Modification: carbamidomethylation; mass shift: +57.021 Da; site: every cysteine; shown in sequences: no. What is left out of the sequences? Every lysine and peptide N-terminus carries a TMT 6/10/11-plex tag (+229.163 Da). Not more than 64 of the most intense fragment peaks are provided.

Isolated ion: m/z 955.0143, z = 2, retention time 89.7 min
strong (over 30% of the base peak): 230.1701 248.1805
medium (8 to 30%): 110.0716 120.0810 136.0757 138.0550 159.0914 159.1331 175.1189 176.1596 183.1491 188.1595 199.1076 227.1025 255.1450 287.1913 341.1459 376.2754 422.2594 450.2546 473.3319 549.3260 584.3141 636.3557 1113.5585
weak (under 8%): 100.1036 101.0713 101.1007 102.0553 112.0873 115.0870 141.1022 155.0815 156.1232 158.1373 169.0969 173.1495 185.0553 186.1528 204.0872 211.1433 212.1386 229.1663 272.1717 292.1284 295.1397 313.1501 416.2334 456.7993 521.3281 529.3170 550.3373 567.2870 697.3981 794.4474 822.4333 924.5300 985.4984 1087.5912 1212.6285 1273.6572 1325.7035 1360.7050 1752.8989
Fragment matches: y1 175.1189 | y2 272.1717 | y6 584.3141 | y7 697.3981 | y9 924.5300 | y10 1087.5912 | y11 1273.6572 | y12 1360.7050 | b1 287.1913 | b2 450.2546 | b3 549.3260 | b4 636.3557 | b5 822.4333 | b6 985.4984 | b7 1113.5585 | b8 1212.6285 | b9 1325.7035 | y2-NH3 255.1450 | y6-NH3 567.2870 | a2 422.2594 | a3 521.3281 | internal PGSA 313.1501 | immonium Q 101.0713 | immonium R-NH3 112.0873 | immonium Y 136.0757 | immonium W 159.0914 | cleaved tag 230.1701
Assignment: GYVSWYQVIPGSAPR
Est. probability: 0.99
Runners-up: none found
Modified residues: only the fixed ones | Formula: C87[13C]4H134N21[15N]O23 | Monoisotopic mass: 1908.0097 Da | Precursor error: +2.3 ppm | Bonds covered: 11 of 14 | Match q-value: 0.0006 | Protein: Ig lamda chain variable region (A0A6B9SBN3) | Protein's organism: Bos taurus | Measured neutral mass: 1908.014 Da

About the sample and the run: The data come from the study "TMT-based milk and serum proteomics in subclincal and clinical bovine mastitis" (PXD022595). Source species: Bos taurus. Sample conditions: material: serum. Enzymatic digestion was performed using trypsin. Measurements were performed with Q Exactive as the instrument.